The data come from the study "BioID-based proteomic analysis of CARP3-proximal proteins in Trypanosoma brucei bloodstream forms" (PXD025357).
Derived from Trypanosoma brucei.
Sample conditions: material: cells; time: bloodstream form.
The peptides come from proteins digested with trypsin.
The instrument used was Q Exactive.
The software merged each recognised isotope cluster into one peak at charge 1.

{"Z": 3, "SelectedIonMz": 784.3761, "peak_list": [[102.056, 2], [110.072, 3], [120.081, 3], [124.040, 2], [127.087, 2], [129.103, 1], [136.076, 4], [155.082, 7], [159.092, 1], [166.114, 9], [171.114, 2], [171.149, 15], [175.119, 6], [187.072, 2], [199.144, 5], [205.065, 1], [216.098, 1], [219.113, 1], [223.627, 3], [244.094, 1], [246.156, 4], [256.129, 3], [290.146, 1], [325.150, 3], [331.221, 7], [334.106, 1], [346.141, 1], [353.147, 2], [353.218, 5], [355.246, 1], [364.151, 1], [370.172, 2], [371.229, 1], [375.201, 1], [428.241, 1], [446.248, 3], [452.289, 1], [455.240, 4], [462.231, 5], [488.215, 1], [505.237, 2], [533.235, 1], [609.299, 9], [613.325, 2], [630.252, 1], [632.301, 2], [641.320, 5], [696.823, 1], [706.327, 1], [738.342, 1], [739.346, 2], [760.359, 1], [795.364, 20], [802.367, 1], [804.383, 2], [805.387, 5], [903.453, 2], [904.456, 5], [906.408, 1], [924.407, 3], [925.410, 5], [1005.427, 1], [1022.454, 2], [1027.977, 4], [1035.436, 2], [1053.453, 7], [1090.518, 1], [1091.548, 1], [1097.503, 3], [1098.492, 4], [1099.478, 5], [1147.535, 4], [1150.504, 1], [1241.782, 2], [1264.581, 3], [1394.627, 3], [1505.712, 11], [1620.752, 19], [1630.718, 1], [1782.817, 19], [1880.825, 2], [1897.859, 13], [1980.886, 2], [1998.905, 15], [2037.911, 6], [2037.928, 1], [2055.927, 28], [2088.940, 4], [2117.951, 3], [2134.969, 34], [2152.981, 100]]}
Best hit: VVPGTNYN[Deamidated]LEIQC[Carbamidomethyl]GMIDDRR
How sure: favoured
Other candidates: VVPGTN[Deamidated]YNLEIQC[Carbamidomethyl]GMIDDRR - outside chance; VVPGTNYNLEIQC[Carbamidomethyl]GMIDDRR isolated at M+1 - outside chance
Protein match: Sodium stibogluconate resistance protein (Tb07.27E10.660, Q57ZF5)
Protein positions: 374-393
Taxon: Trypanosoma brucei
Peak assignments (best match):
mz,ion
102.056,imm(E)
127.087,PG-CO internal
136.076,imm(Y)
155.082,PG internal
166.114,y2 2+
171.149,a2
175.119,y1
199.144,b2
216.098,TN internal
223.627,y3 2+
256.129,PGT internal
331.221,y2
353.218,b4
370.172,PGTN internal
428.241,y3-H2O
446.248,y3
533.235,PGTNY internal
632.301,y10 2+
696.823,y11 2+
802.367,y13-NH3 2+
1005.427,y8-NH3
1022.454,y8
1150.504,y9
1505.712,y12
1620.752,y13
1880.825,y15-NH3
1897.859,y15
1980.886,y16-H2O
1998.905,y16
2037.911,y17-H2O
2055.927,y17
2134.969,y18-H2O
2152.981,y18